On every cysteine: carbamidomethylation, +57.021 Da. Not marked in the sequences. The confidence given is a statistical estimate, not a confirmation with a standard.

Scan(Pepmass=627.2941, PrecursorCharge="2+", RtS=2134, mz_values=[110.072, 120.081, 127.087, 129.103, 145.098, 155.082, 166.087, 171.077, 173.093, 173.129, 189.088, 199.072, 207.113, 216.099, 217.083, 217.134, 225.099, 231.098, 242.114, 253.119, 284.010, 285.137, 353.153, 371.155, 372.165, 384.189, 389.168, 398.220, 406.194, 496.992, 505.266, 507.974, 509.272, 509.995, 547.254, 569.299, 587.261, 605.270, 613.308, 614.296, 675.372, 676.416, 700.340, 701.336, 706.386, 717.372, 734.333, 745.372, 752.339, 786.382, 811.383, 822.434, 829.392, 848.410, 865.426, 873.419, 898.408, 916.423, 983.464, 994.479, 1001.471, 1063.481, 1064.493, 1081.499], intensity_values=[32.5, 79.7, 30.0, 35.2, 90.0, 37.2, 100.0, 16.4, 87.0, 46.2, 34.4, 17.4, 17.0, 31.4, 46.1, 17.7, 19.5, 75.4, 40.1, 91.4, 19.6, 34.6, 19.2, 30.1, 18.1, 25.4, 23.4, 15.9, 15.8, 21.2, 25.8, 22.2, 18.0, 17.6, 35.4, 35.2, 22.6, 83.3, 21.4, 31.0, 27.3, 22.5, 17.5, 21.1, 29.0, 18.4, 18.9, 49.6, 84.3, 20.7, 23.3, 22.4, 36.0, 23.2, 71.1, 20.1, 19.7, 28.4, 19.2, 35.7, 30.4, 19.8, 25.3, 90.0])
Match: ATSEIFHSQSF, probability 0.99
Modified residues: none; Formula: C56H80N14O19; Theoretical neutral mass: 1252.5724 Da; Share of listed intensity explained: 60%; Backbone bonds with an ion: 8 of 10; Protein's organism: Homo sapiens; Observed mass: 1252.574 Da; Residues the ladder does not order: A1-T2, S3-E4
Fragment matches:
imm. H	110.07
imm. F	120.08
a2	145.10
b2-18	155.08
y1	166.09
TS-18 internal	171.08
b2	173.09
TS internal	189.09
SE-18 internal	199.07
SQ internal	216.10
SE internal	217.08
HS internal	225.10
b3-18	242.11
y2	253.12
FH internal	285.14
b4-18	371.16
FHS internal	372.17
b4	389.17
IFH internal	398.22
y5-18	587.26
y5	605.27
y6-18	734.33
y6	752.34
b7	786.38
y7	865.43
b8	873.42
b9-18	983.46
b9	1001.47
y9-18	1063.48
y9-18 iso1	1064.49
y9	1081.50

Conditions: The material is from Homo sapiens. Fragmented by HCD.